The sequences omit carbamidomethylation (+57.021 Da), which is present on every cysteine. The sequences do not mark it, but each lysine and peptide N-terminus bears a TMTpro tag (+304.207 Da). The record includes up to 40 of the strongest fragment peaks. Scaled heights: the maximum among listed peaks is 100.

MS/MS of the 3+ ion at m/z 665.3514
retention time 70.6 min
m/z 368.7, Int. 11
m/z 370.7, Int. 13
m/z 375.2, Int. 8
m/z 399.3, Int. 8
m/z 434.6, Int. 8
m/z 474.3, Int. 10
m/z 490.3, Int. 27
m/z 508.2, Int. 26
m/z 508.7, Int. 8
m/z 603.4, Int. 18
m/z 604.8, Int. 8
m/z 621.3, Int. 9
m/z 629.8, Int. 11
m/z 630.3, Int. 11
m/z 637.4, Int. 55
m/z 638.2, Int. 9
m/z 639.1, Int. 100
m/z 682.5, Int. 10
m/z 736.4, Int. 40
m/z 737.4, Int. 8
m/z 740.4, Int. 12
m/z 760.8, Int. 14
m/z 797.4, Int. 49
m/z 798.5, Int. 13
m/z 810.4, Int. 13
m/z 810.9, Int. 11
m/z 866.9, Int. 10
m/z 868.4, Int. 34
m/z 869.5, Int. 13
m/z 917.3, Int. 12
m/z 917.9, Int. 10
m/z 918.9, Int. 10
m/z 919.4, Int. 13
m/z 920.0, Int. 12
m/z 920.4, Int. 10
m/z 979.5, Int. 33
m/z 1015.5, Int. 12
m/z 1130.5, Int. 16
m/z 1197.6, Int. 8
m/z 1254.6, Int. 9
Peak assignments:
| m/z | ion |
|---|---|
| 368.7 | b5^2 |
| 370.7 | y6^2 |
| 375.2 | y3 |
| 399.3 | y7^2 |
| 434.6 | y8^2 |
| 474.3 | y4 |
| 490.3 | b3 |
| 508.2 | y9^2 |
| 603.4 | y5 |
| 621.3 | y11-NH3^2 or y11-H2O^2 |
| 629.8 | y11^2 |
| 637.4 | b4 |
| 638.2 | b4 M+1 |
| 736.4 | b5 |
| 737.4 | b5 M+1 |
| 740.4 | y6 |
| 760.8 | b12^2 |
| 797.4 | y7 |
| 798.5 | y7 M+1 |
| 810.4 | b13^2 |
| 866.9 | b14^2 |
| 868.4 | y8 |
| 869.5 | y8 M+1 |
| 979.5 | b7 |
| 1015.5 | y9 |
| 1130.5 | y10 |
| 1197.6 | b9 |
| 1254.6 | b10 |
Peptide call: GGAFVQDFAGHEVISR
Posterior probability: 99%
Monoisotopic mass: 1993.0342 Da; Explained intensity: 70%; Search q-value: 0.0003; Species: Streptomyces formicae; Order not fixed by the main ion series: G1-A3, S15-R16

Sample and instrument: Sample: Streptomyces formicae. The proteins underwent trypsin digestion. Peptides were fragmented with CID and the spectra were recorded on Orbitrap Eclipse. MS2 resolution: low (0.5 m/z tolerance).